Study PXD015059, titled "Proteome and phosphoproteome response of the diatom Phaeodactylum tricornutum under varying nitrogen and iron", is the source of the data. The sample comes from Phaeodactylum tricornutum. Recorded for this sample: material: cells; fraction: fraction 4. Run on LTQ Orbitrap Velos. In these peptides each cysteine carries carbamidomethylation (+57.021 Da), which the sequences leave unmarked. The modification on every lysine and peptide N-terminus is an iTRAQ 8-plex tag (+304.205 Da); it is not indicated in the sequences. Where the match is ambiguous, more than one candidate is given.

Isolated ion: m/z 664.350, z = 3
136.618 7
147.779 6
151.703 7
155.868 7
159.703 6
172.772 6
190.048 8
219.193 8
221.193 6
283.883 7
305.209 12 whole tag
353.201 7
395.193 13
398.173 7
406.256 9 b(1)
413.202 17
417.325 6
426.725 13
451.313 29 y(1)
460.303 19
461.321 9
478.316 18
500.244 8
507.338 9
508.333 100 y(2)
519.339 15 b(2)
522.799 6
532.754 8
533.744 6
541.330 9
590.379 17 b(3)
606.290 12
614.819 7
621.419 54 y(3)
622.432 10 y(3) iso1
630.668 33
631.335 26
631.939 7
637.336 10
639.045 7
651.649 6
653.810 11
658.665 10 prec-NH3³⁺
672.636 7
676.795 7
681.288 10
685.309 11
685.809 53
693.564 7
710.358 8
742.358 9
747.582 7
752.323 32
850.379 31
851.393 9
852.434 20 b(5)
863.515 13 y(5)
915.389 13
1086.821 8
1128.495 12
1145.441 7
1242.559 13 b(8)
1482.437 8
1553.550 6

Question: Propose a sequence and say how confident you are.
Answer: TLADM(+15.99)M(+15.99)ENQLGK (99%)

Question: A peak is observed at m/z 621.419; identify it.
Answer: m/z 621.419 is y(3): the last 3 residues (LGK), charge 1+.

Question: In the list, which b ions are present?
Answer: b1, b2, b3, b5 and b8.

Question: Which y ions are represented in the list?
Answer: y1, y2, y3 and y5.